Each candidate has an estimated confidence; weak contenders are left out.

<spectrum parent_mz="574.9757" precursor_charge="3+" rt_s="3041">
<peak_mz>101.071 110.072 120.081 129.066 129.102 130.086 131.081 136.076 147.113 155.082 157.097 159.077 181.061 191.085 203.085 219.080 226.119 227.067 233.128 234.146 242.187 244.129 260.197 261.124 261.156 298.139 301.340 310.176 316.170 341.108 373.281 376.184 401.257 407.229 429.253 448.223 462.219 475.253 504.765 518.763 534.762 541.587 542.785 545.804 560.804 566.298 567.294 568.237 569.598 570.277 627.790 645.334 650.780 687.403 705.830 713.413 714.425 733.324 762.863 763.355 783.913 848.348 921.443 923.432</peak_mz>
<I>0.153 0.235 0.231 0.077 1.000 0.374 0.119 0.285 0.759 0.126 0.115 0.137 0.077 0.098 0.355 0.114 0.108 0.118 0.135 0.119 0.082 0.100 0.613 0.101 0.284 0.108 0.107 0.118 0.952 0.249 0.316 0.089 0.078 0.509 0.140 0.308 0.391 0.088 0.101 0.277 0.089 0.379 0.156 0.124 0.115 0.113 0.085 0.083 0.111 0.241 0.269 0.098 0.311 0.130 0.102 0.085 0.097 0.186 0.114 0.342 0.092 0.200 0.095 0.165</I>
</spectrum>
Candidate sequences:
1) GVSVDRN[Deamidated]GHIIVVDNK [90%]
Formula: C73H123N23O25; Share of listed intensity explained: 33%; Bond coverage: 8 of 15; Protein: Tripartite motif-containing protein 2 (Trim2, Q9ESN6); Protein positions: 580-595; Organism: Mus musculus; Order taken from the database: G1-V2, V4-H9, I11-V12
Labelled peaks: 147.11 (y1) | 261.16 (y2) | 131.08 (y2(2+)) | 376.18 (y3) | 475.25 (y4) | 687.40 (y6) | 783.91 (y14(2+)) | 157.10 (b2) | 244.13 (b3) | 923.43 (b9) | 462.22 (b9(2+)) | 518.76 (b10(2+)) | 130.09 (y1-NH3) | 226.12 (b3-H2O) | 566.30 (b11-H2O(2+)) | 129.10 (a2) | 110.07 (immonium H)

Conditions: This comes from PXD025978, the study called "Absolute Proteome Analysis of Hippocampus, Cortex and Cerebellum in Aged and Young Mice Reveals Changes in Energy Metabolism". This sample is of Mus musculus origin. Experimental condition: strain: C57BL/10J; extract: SDS lysate, MED FASP LysC and trypsin digest. enzyme=trypsin. MS2 spectra: HCD, acquired on Q Exactive HF.